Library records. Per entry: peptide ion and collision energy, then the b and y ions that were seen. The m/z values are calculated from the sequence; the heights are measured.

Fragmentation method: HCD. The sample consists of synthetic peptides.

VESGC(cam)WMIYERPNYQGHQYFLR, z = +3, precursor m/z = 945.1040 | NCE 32
1) mz=1422.691 | i=0.21 | assignment=y11+
2) mz=1367.618 | i=0.15 | assignment=y21++
3) mz=1303.097 | i=0.82 | assignment=y20++
4) mz=1259.581 | i=0.26 | assignment=y19++
5) mz=1231.070 | i=0.26 | assignment=y18++
6) mz=1151.055 | i=0.78 | assignment=y17++
7) mz=1058.015 | i=1.00 | assignment=y16++
8) mz=1048.532 | i=0.06 | assignment=y8+
9) mz=992.495 | i=1.00 | assignment=y15++
10) mz=935.953 | i=0.97 | assignment=y14++
11) mz=920.474 | i=0.10 | assignment=y7+
12) mz=854.421 | i=0.29 | assignment=y13++
13) mz=789.900 | i=0.31 | assignment=y12++
14) mz=726.393 | i=0.08 | assignment=y5+
15) mz=711.849 | i=0.06 | assignment=y11++
16) mz=598.335 | i=0.06 | assignment=y4+
17) mz=229.118 | i=0.60 | assignment=b2+
18) mz=175.119 | i=0.31 | assignment=y1+

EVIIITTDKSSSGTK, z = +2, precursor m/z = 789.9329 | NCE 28
1) mz=1350.747 | i=0.12 | assignment=y13+
2) mz=1237.663 | i=0.47 | assignment=y12+
3) mz=1124.579 | i=0.91 | assignment=y11+
4) mz=1011.495 | i=1.00 | assignment=y10+
5) mz=910.448 | i=0.35 | assignment=y9+
6) mz=809.400 | i=0.13 | assignment=y8+
7) mz=725.412 | i=0.06 | assignment=y14++
8) mz=694.373 | i=0.18 | assignment=y7+
9) mz=675.877 | i=0.57 | assignment=y13++
10) mz=669.418 | i=0.03 | assignment=b6+
11) mz=619.335 | i=0.42 | assignment=y12++
12) mz=568.370 | i=0.12 | assignment=b5+
13) mz=566.278 | i=0.11 | assignment=y6+
14) mz=562.793 | i=0.25 | assignment=y11++
15) mz=506.251 | i=0.08 | assignment=y10++
16) mz=479.246 | i=0.06 | assignment=y5+
17) mz=455.286 | i=0.49 | assignment=b4+
18) mz=392.214 | i=0.04 | assignment=y4+
19) mz=342.202 | i=0.83 | assignment=b3+
20) mz=305.182 | i=0.05 | assignment=y3+
21) mz=229.118 | i=0.59 | assignment=b2+
22) mz=147.113 | i=0.08 | assignment=y1+

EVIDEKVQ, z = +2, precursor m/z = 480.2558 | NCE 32
1) mz=830.462 | i=0.01 | assignment=y7+
2) mz=731.393 | i=0.41 | assignment=y6+
3) mz=714.367 | i=0.03 | assignment=b6+
4) mz=618.309 | i=1.00 | assignment=y5+
5) mz=503.282 | i=0.44 | assignment=y4+
6) mz=374.240 | i=0.25 | assignment=y3+
7) mz=366.200 | i=0.08 | assignment=y6++
8) mz=246.145 | i=0.15 | assignment=y2+
9) mz=229.118 | i=0.49 | assignment=b2+
10) mz=147.076 | i=0.17 | assignment=y1+

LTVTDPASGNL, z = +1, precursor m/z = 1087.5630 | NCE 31
1) mz=785.404 | i=0.08 | assignment=b8+
2) mz=698.372 | i=0.06 | assignment=b7+
3) mz=673.315 | i=0.10 | assignment=y7+
4) mz=558.288 | i=1.00 | assignment=y6+
5) mz=530.282 | i=0.12 | assignment=b5+
6) mz=415.255 | i=0.04 | assignment=b4+
7) mz=390.198 | i=0.09 | assignment=y4+
8) mz=246.145 | i=0.05 | assignment=y2+
9) mz=215.139 | i=0.11 | assignment=b2+

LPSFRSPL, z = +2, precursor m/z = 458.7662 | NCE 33
1) mz=803.441 | i=0.33 | assignment=y7+
2) mz=785.430 | i=0.02 | assignment=b7+
3) mz=706.388 | i=0.72 | assignment=y6+
4) mz=688.378 | i=0.04 | assignment=b6+
5) mz=619.356 | i=0.15 | assignment=y5+
6) mz=472.288 | i=0.03 | assignment=y4+
7) mz=402.224 | i=1.00 | assignment=y7++
8) mz=393.219 | i=0.03 | assignment=b7++
9) mz=316.187 | i=0.01 | assignment=y3+
10) mz=229.155 | i=0.04 | assignment=y2+
11) mz=211.144 | i=0.05 | assignment=b2+

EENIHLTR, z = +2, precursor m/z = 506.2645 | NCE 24
1) mz=753.437 | i=0.30 | assignment=y6+
2) mz=736.362 | i=0.25 | assignment=b6+
3) mz=639.394 | i=0.14 | assignment=y5+
4) mz=623.278 | i=0.14 | assignment=b5+
5) mz=526.310 | i=1.00 | assignment=y4+
6) mz=486.219 | i=0.07 | assignment=b4+
7) mz=441.743 | i=0.14 | assignment=y7++
8) mz=389.251 | i=0.47 | assignment=y3+
9) mz=377.222 | i=0.35 | assignment=y6++
10) mz=373.135 | i=0.26 | assignment=b3+
11) mz=320.200 | i=0.07 | assignment=y5++
12) mz=276.167 | i=0.45 | assignment=y2+
13) mz=263.658 | i=0.09 | assignment=y4++
14) mz=259.092 | i=0.14 | assignment=b2+
15) mz=175.119 | i=0.23 | assignment=y1+

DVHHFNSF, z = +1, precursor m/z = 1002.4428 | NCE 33
1) mz=837.364 | i=0.06 | assignment=b7+
2) mz=788.347 | i=0.12 | assignment=y6+
3) mz=750.332 | i=0.11 | assignment=b6+
4) mz=651.289 | i=0.44 | assignment=y5+
5) mz=636.289 | i=0.24 | assignment=b5+
6) mz=489.220 | i=0.53 | assignment=b4+
7) mz=352.162 | i=1.00 | assignment=b3+
8) mz=253.118 | i=0.02 | assignment=y2+